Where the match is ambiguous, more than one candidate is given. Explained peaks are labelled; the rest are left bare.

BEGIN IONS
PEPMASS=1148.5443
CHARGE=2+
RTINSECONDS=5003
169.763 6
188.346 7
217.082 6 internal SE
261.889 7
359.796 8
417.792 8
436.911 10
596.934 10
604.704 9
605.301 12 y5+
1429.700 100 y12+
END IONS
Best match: TSEC[Carbamidomethyl]YIIPIEDIQEWGNTK
Match confidence: 60%

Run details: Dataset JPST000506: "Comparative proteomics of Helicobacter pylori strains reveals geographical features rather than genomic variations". Sample conditions: organism: Helicobacter pylori. Enzyme used for proteolysis: trypsin.